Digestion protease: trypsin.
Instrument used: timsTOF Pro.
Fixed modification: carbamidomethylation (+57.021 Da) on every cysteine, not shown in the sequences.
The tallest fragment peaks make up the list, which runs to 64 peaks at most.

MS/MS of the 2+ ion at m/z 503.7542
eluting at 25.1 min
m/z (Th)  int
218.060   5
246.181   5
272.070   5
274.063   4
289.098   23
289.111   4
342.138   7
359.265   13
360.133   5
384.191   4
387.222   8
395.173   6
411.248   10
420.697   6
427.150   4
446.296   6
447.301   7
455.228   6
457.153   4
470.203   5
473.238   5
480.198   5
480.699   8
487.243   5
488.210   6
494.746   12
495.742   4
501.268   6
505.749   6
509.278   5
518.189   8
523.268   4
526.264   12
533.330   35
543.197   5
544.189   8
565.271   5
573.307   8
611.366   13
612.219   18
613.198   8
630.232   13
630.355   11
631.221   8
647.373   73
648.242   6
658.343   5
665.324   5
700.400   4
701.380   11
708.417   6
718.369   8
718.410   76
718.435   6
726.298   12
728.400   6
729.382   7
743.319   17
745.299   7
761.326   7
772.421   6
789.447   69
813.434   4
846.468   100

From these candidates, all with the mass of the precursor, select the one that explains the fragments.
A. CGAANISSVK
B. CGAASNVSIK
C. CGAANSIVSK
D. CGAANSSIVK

Choose D, CGAANSSIVK. How many b and y ions match? 10 for A, 8 for B, 9 for C and 13 for D.

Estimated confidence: 99%
Annotation:
* 218.060 = b2
* 246.181 = y2
* 289.098 = b3
* 359.265 = y3
* 360.133 = b4
* 387.222 = SSIV internal
* 446.296 = y4
* 457.153 = b5-NH3
* 494.746 = parent-H2O^2
* 533.330 = y5
* 543.197 = b6-H2O
* 630.232 = b7-H2O
* 631.221 = b7-NH3
* 647.373 = y6
* 648.242 = b7
* 700.400 = y7-H2O
* 701.380 = y7-NH3
* 718.410 = y7
* 743.319 = b8-H2O
* 761.326 = b8
* 772.421 = y8-NH3
* 789.447 = y8
* 846.468 = y9